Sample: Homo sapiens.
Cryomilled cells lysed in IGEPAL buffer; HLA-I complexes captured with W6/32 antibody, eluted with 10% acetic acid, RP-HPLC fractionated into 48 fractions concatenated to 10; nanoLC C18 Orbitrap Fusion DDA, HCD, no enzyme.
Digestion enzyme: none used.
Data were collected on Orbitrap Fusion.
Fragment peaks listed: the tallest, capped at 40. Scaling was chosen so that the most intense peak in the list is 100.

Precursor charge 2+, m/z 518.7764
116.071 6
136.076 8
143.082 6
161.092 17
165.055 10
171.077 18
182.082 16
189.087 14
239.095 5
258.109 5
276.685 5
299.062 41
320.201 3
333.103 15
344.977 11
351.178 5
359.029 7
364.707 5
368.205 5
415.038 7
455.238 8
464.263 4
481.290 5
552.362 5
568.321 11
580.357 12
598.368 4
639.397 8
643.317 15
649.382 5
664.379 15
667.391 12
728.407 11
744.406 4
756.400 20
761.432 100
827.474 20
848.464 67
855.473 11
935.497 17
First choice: TSSPNRLVY
Conf.: 99%
Modifications: none
Chemical formula: C45H73N13O15
Calculated mass: 1035.5349 Da
Mass error: +3.2 ppm
Bonds covered: 7 of 8
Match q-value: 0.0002
Precursor neutral mass: 1035.538 Da
Order not fixed by the main ion series: N5-R6
Assigned peaks: imm Y at 136.076 | a2 at 161.092 | b2-H2O at 171.077 | y1 at 182.082 | b2 at 189.087 | b3-H2O at 258.109 | internal-PNR at 368.205 | internal-SPNR at 455.238 | internal-PNRL at 481.290 | internal-PNRLV at 580.357 | b6 at 643.317 | y5 at 664.379 | a7 at 728.407 | y6-NH3 at 744.406 | b7 at 756.400 | y6 at 761.432 | a8 at 827.474 | y7 at 848.464 | b8 at 855.473 | y8 at 935.497